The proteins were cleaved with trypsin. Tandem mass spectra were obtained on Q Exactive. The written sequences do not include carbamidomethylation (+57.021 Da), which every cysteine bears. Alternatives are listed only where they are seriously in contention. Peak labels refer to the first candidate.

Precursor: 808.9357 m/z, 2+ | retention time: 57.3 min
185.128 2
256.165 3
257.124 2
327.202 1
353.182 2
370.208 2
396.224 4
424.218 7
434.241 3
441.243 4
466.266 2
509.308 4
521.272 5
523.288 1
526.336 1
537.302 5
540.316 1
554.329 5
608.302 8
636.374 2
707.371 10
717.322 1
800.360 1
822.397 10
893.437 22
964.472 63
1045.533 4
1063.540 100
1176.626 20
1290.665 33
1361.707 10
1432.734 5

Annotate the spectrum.
185.128 -> b2 | 256.165 -> b3 | 257.124 -> internal AAN | 327.202 -> b4 | 370.208 -> internal AANI | 424.218 -> b5-NH3 | 434.241 -> y3 | 441.243 -> b5 | 521.272 -> y4 | 526.336 -> a6 | 537.302 -> b6-NH3 | 554.329 -> b6 | 608.302 -> y5 | 636.374 -> b7-NH3 | 707.371 -> y6 | 822.397 -> y7 | 893.437 -> y8 | 964.472 -> y9 | 1045.533 -> y10-H2O | 1063.540 -> y10 | 1176.626 -> y11 | 1290.665 -> y12 | 1361.707 -> y13 | 1432.734 -> y14

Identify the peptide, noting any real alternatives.
LAAANIVAADVSSWTK
Confidence: very strong

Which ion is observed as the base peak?
The annotation at m/z 1063.540 is y10, which stands for the last 10 residues (VAADVSSWTK), charge 1+.

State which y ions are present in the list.
y3, y4, y5, y6, y7, y8, y9, y10, y11, y12, y13 and y14.

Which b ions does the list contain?
b2, b3, b4, b5 and b6.

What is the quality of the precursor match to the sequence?
Using the theoretical m/z of 808.9358, one obtains an error of -0.1 ppm.